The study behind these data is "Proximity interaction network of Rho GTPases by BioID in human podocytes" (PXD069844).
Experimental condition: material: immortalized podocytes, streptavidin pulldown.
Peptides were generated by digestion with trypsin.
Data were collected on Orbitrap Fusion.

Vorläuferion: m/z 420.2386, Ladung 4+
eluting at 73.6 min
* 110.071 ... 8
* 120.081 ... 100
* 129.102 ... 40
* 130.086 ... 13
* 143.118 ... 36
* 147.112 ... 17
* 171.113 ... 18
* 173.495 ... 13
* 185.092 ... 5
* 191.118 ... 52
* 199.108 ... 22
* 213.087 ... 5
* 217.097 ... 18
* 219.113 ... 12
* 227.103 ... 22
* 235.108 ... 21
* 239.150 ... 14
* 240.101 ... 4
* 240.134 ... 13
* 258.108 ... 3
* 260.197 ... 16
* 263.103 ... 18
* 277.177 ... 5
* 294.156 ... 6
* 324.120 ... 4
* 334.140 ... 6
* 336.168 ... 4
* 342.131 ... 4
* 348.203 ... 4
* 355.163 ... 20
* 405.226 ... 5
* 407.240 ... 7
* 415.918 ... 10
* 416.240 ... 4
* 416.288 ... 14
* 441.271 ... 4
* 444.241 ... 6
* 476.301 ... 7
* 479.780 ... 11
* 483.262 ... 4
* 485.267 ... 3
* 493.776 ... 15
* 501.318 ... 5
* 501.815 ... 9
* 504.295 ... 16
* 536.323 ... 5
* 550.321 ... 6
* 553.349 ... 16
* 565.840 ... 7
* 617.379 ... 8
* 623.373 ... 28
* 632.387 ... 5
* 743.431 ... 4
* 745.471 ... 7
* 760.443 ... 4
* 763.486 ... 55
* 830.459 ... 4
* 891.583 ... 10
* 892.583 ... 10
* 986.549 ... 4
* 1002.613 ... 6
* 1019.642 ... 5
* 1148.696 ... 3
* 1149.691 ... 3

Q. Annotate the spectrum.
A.
ion	m/z
imm. H	110.071
imm. F	120.081
y1-H2O	129.102
y1-NH3	130.086
a2	143.118
y1	147.112
b2	171.113
internal DP-CO	185.092
internal AF-CO	191.118
internal PE-CO	199.108
internal DP	213.087
internal AF	219.113
internal PE	227.103
internal FD-CO	235.108
internal EQ-H2O	240.101
internal EQ	258.108
y2	260.197
internal FD	263.103
y5++	277.177
internal HGV	294.156
internal DPE-H2O	324.120
internal AFD	334.140
internal DPE	342.131
internal PLH	348.203
internal PEQ	355.163
internal PLHG	405.226
internal LHGV	407.240
y11+++	415.918
y4	416.288
internal KPLH	476.301
internal PEQK	483.262
y9-NH3++	501.815
internal PLHGV	504.295
y5-NH3	536.323
y5	553.349
y10-H2O++	565.840
internal PLHGVL	617.379
y11++	623.373
y7	763.486
y8	891.583
y8 isotope	892.583
y9-NH3	1002.613
y9	1019.642
y10	1148.696
y10 isotope	1149.691

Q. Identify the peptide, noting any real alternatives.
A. VAFDPEQKPLHGVLK
Confidence: 0.99

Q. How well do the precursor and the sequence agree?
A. A theoretical m/z of 420.2385 puts the error at +0.2 ppm.

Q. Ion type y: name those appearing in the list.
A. y1, y2, y4, y5, y7, y8, y9, y10 and y11.

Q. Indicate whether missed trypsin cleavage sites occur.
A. Zero missed sites.

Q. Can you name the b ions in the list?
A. b2.